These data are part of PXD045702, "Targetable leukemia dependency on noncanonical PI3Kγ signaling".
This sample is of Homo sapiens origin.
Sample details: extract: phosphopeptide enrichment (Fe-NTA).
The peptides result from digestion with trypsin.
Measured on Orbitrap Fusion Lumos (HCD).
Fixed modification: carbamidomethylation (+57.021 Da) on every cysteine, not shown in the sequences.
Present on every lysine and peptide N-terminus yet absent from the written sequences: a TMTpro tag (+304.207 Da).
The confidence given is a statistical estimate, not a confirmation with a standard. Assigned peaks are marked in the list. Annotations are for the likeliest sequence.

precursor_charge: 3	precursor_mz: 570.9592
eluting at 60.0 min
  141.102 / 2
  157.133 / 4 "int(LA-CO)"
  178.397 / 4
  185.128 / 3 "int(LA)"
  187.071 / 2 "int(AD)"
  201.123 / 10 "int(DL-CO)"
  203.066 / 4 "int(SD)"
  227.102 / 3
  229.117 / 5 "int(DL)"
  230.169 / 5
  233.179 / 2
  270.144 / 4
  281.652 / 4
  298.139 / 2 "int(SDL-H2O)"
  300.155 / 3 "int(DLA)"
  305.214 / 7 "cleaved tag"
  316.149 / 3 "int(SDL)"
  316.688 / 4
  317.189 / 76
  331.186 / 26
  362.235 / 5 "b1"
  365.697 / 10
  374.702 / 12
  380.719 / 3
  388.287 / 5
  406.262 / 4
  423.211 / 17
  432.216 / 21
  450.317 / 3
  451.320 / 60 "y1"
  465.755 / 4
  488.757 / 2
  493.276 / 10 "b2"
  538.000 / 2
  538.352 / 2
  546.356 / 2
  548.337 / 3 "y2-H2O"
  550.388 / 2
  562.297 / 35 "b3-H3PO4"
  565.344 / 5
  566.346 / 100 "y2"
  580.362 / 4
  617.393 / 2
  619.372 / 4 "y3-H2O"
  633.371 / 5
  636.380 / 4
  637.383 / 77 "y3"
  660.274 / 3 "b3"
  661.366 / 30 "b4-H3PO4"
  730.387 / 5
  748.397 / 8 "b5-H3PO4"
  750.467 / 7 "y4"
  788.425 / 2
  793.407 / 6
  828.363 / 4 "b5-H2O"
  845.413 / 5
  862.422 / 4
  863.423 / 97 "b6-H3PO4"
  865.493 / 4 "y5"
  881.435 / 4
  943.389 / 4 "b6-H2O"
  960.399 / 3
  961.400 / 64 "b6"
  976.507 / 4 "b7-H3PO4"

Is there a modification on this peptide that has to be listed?
Yes, specifically phosphorylation on S3.

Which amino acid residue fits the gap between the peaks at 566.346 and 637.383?
The spacing comes out at 71.037. That corresponds to alanine (A), residue mass 71.037.

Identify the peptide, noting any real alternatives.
{"GMS[+79.9663]VSDLADK": 0.99}

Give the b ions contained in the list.
b1, b2, b3 and b6.

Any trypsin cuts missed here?
Count: 0.

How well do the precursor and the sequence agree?
The deviation from the calculated m/z of 570.9592 is +0.1 ppm.